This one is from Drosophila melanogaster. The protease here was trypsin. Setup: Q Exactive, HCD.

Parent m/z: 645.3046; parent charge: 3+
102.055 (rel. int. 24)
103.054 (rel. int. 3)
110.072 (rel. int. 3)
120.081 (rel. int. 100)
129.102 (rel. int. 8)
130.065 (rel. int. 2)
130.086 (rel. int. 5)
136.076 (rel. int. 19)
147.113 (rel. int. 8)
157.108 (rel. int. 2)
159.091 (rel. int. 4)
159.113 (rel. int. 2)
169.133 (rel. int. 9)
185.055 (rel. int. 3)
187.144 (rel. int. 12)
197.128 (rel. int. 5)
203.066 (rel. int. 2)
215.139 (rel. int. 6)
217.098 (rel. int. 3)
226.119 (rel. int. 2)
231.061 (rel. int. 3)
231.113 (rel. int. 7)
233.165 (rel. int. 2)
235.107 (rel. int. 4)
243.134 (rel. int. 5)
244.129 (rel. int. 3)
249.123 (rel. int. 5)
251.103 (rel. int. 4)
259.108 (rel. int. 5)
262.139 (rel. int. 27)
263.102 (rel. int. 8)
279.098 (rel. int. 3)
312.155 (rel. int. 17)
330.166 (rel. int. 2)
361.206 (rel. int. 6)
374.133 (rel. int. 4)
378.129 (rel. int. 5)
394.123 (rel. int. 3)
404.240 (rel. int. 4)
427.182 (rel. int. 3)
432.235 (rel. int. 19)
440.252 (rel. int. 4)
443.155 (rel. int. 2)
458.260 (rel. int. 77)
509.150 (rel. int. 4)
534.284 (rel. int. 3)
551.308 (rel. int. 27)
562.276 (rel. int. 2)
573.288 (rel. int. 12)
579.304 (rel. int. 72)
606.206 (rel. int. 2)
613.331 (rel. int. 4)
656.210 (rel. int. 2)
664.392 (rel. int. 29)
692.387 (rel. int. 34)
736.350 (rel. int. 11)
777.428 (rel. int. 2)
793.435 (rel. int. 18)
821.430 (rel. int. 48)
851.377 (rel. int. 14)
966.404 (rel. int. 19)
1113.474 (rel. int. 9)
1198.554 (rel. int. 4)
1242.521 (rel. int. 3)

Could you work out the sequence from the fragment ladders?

The precursor, m/z 645.3046 with charge state 3+, has neutral mass 1932.892 Da.

y ladder, read from the C-terminal end, beginning with water plus a proton (19.018):
y1 147.113: +128.095 = K
y2 262.139: +115.026 = D
y3 361.206: +99.067 = V
y4 458.260: +97.054 = P
y5 573.288: +115.028 = D
y6 736.350: +163.062 = Y
y7 851.377: +115.027 = D
y8 966.404: +115.027 = D
y9 1113.474: +147.070 = F
y10 1242.521: +129.047 = E
MH+ exceeds the last y ion by 691.38, corresponding to a gap of unknown composition

b series | from N-terminus | start H+ (1.007):
b ion 432.235: +431.228 = a gap of unknown composition
b ion 579.304: +147.069 = F
b ion 692.387: +113.083 = L/I
b ion 821.430: +129.043 = E
b ion 1198.554: +377.124 = a gap of unknown composition

Putting the steps together: <431.228>FLEFDDYDPVDK. This is not a full sequence. L is written for L/I.

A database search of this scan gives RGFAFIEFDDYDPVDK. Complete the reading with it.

- RGFA: calculated 431.228, observed 431.228
Total: 1932.889 Da calculated, 1932.892 Da from the precursor.

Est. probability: 0.99
Identified fragments: 147.113 (y1+); 262.139 (y2+); 361.206 (y3+); 458.260 (y4+); 573.288 (y5+); 736.350 (y6+); 851.377 (y7+); 966.404 (y8+); 1113.474 (y9+); 1242.521 (y10+); 432.235 (b4+); 579.304 (b5+); 692.387 (b6+); 821.430 (b7+); 1198.554 (b10+); 129.102 (y1-H2O+); 130.086 (y1-NH3+); 244.129 (y2-H2O+); 440.252 (y4-H2O+); 562.276 (b5-NH3+); 404.240 (a4+); 551.308 (a5+); 664.392 (a6+); 793.435 (a7+); 169.133 (int. PV-CO); 197.128 (int. PV); 203.066 (int. DD-CO); 215.139 (int. IE-CO); 231.061 (int. DD); 235.107 (int. FD-CO); 243.134 (int. IE); 251.103 (int. DY-CO); 263.102 (int. FD); 279.098 (int. DY); 312.155 (int. DPV); 378.129 (int. FDD); 394.123 (int. DDY); 427.182 (int. DPVD); 509.150 (int. DDYD); 102.055 (imm. E); 120.081 (imm. F); 136.076 (imm. Y)